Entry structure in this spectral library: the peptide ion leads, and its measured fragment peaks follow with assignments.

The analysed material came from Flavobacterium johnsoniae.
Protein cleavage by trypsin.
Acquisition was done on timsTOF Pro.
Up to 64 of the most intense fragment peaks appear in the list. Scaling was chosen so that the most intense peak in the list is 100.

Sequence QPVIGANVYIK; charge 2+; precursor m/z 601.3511
260.196	2	y_2
262.149	2	?
280.160	2	?
308.159	2	b_3-NH3
342.179	2	int. GANV
356.191	1	int. IGAN
381.222	2	?
393.249	6	?
421.244	4	b_4-NH3
423.259	10	y_3
439.265	4	y_8^2
460.229	1	?
477.248	2	?
478.264	6	b_5-NH3
479.274	2	?
483.282	1	?
488.204	1	?
505.228	2	?
522.331	5	y_4
524.322	1	?
554.327	3	?
573.311	3	?
584.840	2	?
590.323	2	?
592.463	1	?
592.846	10	p-NH3^2
603.305	6	?
618.330	4	?
636.359	5	y_5
638.389	2	?
662.364	18	b_7-H2O
680.373	4	b_7
707.414	10	y_6
717.396	1	?
733.434	3	?
761.432	21	b_8-H2O
763.425	1	?
764.434	57	y_7
857.552	1	?
875.478	1	?
877.510	14	y_8
878.525	3	?
890.148	1	?
924.489	9	b_9-H2O
976.578	5	y_9
1037.589	5	b_10-H2O
1073.628	2	y_10
1183.688	100	?
Reliability: very high

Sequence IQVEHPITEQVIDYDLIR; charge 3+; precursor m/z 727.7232
242.153	7	b_2
359.156	6	int. TEQ
394.214	3	?
401.280	4	y_3
410.222	4	?
450.224	3	?
452.250	5	b_4-H2O
474.740	3	?
503.786	3	y_8^2
505.287	3	?
509.789	3	?
516.316	7	y_4
551.289	4	?
566.292	3	?
568.314	3	?
570.293	3	?
574.309	3	?
579.308	8	b_10-H2O^2
580.793	3	?
582.324	3	?
589.309	11	b_5-H2O
607.324	7	b_5
615.331	3	?
624.335	4	?
628.840	7	b_11-H2O^2
629.832	3	?
679.377	50	y_5
686.316	3	?
694.888	3	?
706.383	6	?
722.726	9	?
743.403	3	?
763.321	3	?
777.386	4	y_6-NH3
788.426	3	?
794.403	75	y_6
804.374	3	?
817.455	15	b_7
847.451	3	y_14-H2O^2
856.953	5	?
890.465	3	y_7-NH3
907.489	76	y_7
918.516	6	b_8
920.953	4	?
921.479	8	?
934.471	12	?
961.461	4	?
1006.558	9	y_8
1007.569	19	?
1026.531	16	?
1034.542	8	y_17^2
1047.552	29	b_9
1048.533	4	?
1064.573	18	?
1117.604	8	y_9-NH3
1124.570	6	?
1135.620	3	?
1146.574	5	?
1148.618	8	?
1175.611	100	b_10
1261.648	4	?
1274.677	16	b_11
1940.005	43	y_16
2035.979	5	?
Reliability: very high

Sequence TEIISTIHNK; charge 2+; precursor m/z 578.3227
204.068	3	?
228.179	3	?
231.094	27	?
246.123	4	?
246.558	3	?
248.112	4	?
264.132	5	?
274.118	10	?
280.102	4	?
288.201	20	?
299.148	4	?
375.169	3	?
386.139	3	?
395.193	3	?
398.216	8	y_3
402.174	8	?
403.166	26	?
405.194	7	?
430.262	3	?
439.217	8	?
443.860	3	?
451.145	4	?
463.280	5	y_8^2
465.177	3	?
493.212	7	?
514.232	3	?
518.258	6	?
523.281	4	?
524.337	8	?
552.309	5	?
555.317	5	?
558.246	4	?
561.240	8	?
567.227	4	?
568.386	9	?
568.755	4	?
571.262	6	?
575.281	41	?
612.347	16	y_5
666.364	8	?
682.360	9	y_6-NH3
689.352	10	?
699.379	100	y_6
721.318	3	?
732.371	5	?
738.340	49	?
767.395	4	?
795.440	11	y_7-NH3
812.464	77	y_7
848.396	12	?
849.369	29	?
852.309	11	?
866.402	39	?
872.497	3	?
896.490	4	?
909.545	4	?
925.549	37	y_8
948.483	4	?
1029.458	7	?
1037.553	3	?
1054.592	7	y_9
1105.528	17	?
1139.504	62	?
1156.648	17	?
Reliability: very high

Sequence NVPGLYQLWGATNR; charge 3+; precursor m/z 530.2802
256.115	4	?
268.165	7	int. PGL
292.132	4	?
300.162	11	?
316.048	7	?
351.203	5	?
367.558	8	?
374.016	5	?
377.224	6	?
385.255	5	?
390.003	5	?
397.219	4	?
403.231	10	?
407.935	5	?
432.232	10	?
442.174	4	?
448.258	4	?
451.236	5	?
470.753	6	?
481.269	8	b_5
495.740	5	?
501.323	6	?
518.269	100	y_5
541.279	8	?
557.288	5	?
559.279	18	?
560.241	6	?
579.283	4	?
607.336	6	?
608.273	4	?
617.308	5	?
627.318	4	b_6-NH3
629.815	6	?
643.077	5	?
644.340	7	b_6
656.319	7	?
661.367	6	?
672.371	9	int. PGLYQL
701.322	5	?
703.404	6	?
704.353	86	y_6
720.370	6	?
726.418	8	?
729.329	5	?
749.239	7	?
755.376	5	b_7-NH3
773.396	8	?
783.387	6	?
817.432	43	y_7
830.461	14	?
885.477	9	b_8
928.448	8	?
928.556	5	?
945.467	14	?
948.512	6	?
960.046	6	?
985.542	6	?
1088.540	11	?
1108.552	21	y_9
1110.552	4	?
1267.570	7	?
1278.662	5	y_11
1355.602	4	?
1375.708	65	y_12
Reliability: very high